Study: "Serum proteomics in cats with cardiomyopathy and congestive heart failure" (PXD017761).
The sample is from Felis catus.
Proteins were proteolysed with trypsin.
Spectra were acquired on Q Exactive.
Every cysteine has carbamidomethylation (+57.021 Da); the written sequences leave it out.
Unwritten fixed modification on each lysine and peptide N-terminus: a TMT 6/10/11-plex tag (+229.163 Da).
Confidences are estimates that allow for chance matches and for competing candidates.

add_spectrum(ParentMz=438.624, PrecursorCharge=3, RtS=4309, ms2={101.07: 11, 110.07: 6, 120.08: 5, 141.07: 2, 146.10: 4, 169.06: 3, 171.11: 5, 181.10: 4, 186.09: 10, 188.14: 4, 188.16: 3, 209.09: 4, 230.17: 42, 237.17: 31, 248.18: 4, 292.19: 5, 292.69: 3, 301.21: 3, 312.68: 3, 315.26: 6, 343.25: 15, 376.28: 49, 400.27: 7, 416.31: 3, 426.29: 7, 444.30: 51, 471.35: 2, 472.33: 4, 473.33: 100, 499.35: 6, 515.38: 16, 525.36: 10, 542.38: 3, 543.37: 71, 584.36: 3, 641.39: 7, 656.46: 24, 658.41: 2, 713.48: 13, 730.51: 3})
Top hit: LTVLGQPK (0.99)
Modified residues: only the fixed ones; Backbone bonds with an ion: 7 of 7; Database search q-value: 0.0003; Neutral mass: 1312.850 Da
Matched peaks: 101.07: imm(Q); 171.11: int(LG); 186.09: int(GQ); 230.17: whole tag; 237.17: y2^2; 292.69: y3-NH3^2; 315.26: a1; 343.25: b1; 376.28: y1; 416.31: a2; 426.29: b2-H2O; 444.30: b2; 473.33: y2; 515.38: a3; 525.36: b3-H2O; 543.37: b3; 584.36: y3-NH3; 641.39: y4-NH3; 656.46: b4; 658.41: y4; 713.48: b5